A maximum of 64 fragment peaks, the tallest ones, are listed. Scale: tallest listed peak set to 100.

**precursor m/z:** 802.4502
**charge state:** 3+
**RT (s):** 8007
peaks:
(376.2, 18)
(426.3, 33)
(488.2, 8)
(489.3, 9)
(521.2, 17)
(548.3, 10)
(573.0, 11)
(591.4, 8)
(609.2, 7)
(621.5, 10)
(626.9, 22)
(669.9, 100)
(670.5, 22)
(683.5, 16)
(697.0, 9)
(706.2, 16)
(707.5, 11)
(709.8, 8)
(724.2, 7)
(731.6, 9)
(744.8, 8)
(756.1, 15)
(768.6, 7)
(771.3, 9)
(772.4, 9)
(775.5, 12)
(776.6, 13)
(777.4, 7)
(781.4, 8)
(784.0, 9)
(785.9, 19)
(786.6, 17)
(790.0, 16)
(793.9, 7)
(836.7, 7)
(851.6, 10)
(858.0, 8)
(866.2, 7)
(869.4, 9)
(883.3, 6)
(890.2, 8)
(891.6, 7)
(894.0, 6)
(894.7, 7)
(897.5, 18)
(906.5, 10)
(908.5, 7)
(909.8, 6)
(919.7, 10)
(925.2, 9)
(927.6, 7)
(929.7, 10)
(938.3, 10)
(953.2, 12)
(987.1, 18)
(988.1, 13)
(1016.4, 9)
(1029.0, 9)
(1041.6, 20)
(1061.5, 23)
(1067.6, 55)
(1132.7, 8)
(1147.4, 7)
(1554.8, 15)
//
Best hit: [TMT6plex]-ETYTDDLPPPPVPPPAIK[TMT6plex] [0.99]
Modified residues: a TMT 6/10/11-plex tag on the N-terminus and a TMT 6/10/11-plex tag on K18
Backbone bonds with an ion: 8 of 17
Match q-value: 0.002
From protein: Roundabout homolog 1 (ROBO1, Q9Y6N7)
Residues: 1474-1491
Measured neutral mass: 2404.329 Da
Order not fixed by the main ion series: E1-T4, D6-L7, P10-V12, P13-A16
Peak assignments: 376.2 = y1 | 426.3 = y6++ | 489.3 = y2 | 573.0 = y9++ | 621.5 = y10++ | 669.9 = y11++ | 724.2 = b4 | 784.0 = y13++ | 851.6 = y6 | 866.2 = b14-H2O++ | 1067.6 = b7 | 1554.8 = b12

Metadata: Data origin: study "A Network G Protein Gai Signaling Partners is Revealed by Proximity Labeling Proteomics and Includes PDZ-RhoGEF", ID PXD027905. The sample was sourced from Homo sapiens. Reduction with DTT, chloroacetamide alkylation, trypsin digestion, C18 desalting, TMT10plex labeling, pooled, high-pH reversed-phase fractionation into 8 fractions; nano-LC C18 50 cm, Orbitrap Fusion, multinotch SPS-MS3 quantitation. The peptides come from proteins digested with trypsin. Acquired on Orbitrap Fusion with CID. Fragment m/z values are accurate only to about 0.5.